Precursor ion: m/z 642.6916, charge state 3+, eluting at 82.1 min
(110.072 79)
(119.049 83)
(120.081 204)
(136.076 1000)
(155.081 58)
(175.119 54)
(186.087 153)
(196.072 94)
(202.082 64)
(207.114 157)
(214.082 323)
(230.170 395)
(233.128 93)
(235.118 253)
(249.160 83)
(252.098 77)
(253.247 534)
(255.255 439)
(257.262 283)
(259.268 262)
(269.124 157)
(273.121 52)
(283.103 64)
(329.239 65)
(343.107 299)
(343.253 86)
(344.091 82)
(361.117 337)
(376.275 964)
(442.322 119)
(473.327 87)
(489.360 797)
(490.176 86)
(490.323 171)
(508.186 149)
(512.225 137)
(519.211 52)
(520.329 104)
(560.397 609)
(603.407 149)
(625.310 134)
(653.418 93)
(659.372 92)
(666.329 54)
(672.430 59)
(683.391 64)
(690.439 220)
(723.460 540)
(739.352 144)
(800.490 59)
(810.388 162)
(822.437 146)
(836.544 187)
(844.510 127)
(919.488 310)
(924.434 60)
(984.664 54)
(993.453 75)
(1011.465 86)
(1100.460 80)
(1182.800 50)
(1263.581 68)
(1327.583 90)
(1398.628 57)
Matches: {"[TMT6plex]-LFLSPGYPYEEILR": 0.99}
Mods: a TMT 6/10/11-plex tag on the N-terminus | Molecular formula: C90[13C]4H141N18[15N]O24 | Theoretical neutral mass: 1925.0501 Da | Measured neutral mass: 1925.053 Da | Order not shown by the fragments: P5-G6, E10-L13
Fragment matches: 136.076: Imm-Y; 230.170: intact tag; 919.488: y7; 690.439: b4; 120.081: Imm-F; 490.323: b2; 603.407: b3; 822.437: y6; 844.510: b6; 659.372: y5; 343.253: b1; 672.430: b4-H2O; 175.119: y1; 519.211: internal-PYEE

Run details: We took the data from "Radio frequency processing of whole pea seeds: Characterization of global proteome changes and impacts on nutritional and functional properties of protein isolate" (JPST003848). The sample under study is from Lathyrus oleraceus subsp. oleraceus. The sample: material: seed protein isolate. The enzyme used for digestion was trypsin. Measured on Q Exactive.